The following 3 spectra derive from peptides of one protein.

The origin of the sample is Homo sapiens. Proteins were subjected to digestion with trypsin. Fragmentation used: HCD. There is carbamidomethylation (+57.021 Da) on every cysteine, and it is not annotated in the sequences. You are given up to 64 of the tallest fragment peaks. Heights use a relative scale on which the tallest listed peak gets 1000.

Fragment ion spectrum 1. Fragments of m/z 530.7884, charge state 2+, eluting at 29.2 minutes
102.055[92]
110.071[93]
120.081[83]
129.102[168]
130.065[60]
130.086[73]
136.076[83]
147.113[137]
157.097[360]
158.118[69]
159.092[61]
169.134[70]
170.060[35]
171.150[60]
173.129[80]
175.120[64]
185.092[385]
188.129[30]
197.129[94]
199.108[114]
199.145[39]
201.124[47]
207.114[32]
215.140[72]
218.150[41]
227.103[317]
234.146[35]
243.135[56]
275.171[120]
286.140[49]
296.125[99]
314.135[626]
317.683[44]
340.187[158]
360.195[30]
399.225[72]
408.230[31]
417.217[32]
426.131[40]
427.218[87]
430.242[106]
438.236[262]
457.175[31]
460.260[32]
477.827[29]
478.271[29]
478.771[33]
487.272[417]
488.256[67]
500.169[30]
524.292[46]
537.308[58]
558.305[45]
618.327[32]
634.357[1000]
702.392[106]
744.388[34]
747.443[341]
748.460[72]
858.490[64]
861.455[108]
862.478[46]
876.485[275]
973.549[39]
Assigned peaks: 147.113 -> y1+ +K, 218.150 -> y2+ +A, 275.171 -> y3+ +G, 438.236 -> y4+ +Y, 537.308 -> y5+ +V, 634.357 -> y6+ +P, 317.683 -> y6++, 747.443 -> y7+ +L, 876.485 -> y8+ +E, 487.272 -> y9++ +P, 185.092 -> b2+ +SP, 314.135 -> b3+ +E, 427.218 -> b4+ +L, 129.102 -> y1-H2O+, 130.086 -> y1-NH3+, 201.124 -> y2-NH3+, 478.271 -> y9-H2O++, 296.125 -> b3-H2O+, 157.097 -> a2+, 286.140 -> a3+, 399.225 -> a4+, 169.134 -> PV-CO internal, 197.129 -> PV internal, 199.108 -> PE-CO internal, 215.140 -> EL-CO internal, 227.103 -> PE internal, 243.135 -> EL internal, 340.187 -> PEL internal, 360.195 -> PVY internal, 417.217 -> PVYG internal, 102.055 -> immonium E, 136.076 -> immonium Y, 478.771 -> y9-H2O++ 13C
Peptide candidates: {"SPELPVYGAK": "99%"}

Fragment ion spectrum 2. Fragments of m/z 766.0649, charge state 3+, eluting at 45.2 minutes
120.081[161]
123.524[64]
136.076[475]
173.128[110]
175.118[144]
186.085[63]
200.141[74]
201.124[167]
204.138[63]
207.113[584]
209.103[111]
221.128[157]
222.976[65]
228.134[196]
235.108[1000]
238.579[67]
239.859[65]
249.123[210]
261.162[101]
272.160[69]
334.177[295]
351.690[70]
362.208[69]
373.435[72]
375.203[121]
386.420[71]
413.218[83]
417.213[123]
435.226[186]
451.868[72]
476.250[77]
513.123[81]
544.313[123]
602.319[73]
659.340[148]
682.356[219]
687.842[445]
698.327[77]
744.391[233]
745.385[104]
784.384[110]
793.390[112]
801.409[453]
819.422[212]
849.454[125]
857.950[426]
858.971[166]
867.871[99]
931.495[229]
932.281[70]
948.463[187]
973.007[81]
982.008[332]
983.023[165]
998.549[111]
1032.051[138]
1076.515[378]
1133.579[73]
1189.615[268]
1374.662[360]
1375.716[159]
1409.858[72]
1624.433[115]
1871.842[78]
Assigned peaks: 175.118 -> y1+ +R, 682.356 -> y6+, 819.422 -> y7+ +H, 948.463 -> y8+ +E, 1076.515 -> y9+ +Q, 1189.615 -> y10+ +I, 659.340 -> y11++ +Q, 1374.662 -> y12+ +G, 687.842 -> y12++, 744.391 -> y13++ +L, 801.409 -> y14++ +N, 857.950 -> y15++ +L, 931.495 -> y16++ +F, 982.008 -> y17++ +T, 235.108 -> b2+ +YA, 334.177 -> b3+ +V, 435.226 -> b4+ +T, 973.007 -> y17-H2O++, 417.213 -> b4-H2O+, 207.113 -> a2+, 173.128 -> VT-CO internal, 200.141 -> LN-CO internal, 201.124 -> VT internal, 221.128 -> TF-CO internal, 228.134 -> LN internal, 249.123 -> TF internal, 261.162 -> FL internal, 272.160 -> AVT internal, 362.208 -> TFL internal, 375.203 -> FLN internal, 413.218 -> NLGQ internal, 476.250 -> TFLN internal, 120.081 -> immonium F, 136.076 -> immonium Y
Peptide candidates: {"YAVTFLNLGQIQEHGSSYIR": "99%"}

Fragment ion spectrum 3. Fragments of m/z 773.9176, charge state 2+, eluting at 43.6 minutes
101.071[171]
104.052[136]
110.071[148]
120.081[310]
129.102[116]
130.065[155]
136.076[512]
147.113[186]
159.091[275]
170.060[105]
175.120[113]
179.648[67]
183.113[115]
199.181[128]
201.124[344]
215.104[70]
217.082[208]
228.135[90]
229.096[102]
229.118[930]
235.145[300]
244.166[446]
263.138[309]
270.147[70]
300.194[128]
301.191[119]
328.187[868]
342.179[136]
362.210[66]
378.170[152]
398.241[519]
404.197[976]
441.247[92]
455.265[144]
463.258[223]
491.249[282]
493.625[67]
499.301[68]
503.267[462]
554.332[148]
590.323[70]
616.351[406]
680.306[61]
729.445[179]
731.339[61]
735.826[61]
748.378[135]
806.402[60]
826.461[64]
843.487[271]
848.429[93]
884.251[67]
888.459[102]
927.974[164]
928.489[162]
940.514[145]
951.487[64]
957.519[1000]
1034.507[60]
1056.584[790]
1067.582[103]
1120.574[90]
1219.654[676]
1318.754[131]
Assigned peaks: 147.113 -> y1+ +K, 244.166 -> y2+ +P, 404.197 -> y3+ +C, 503.267 -> y4+ +V, 616.351 -> y5+ +L, 729.445 -> y6+ +L, 843.487 -> y7+ +N, 957.519 -> y8+ +N, 1056.584 -> y9+ +V, 1219.654 -> y10+ +Y, 229.118 -> b2+ +LD, 328.187 -> b3+ +V, 491.249 -> b4+ +Y, 590.323 -> b5+ +V, 129.102 -> y1-H2O+, 826.461 -> y7-NH3+, 201.124 -> a2+, 300.194 -> a3+, 463.258 -> a4+, 215.104 -> DV internal, 228.135 -> NL internal, 229.096 -> NN internal, 235.145 -> VY-CO internal, 263.138 -> VY internal, 342.179 -> NNL internal, 362.210 -> VYV internal, 378.170 -> DVY internal, 441.247 -> VNNL internal, 455.265 -> NNLL internal, 136.076 -> immonium Y
Peptide candidates: {"LDVYVNNLLVCPK": "99%"}

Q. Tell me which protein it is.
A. Fibrocystin-L (PKHD1L1, Q86WI1).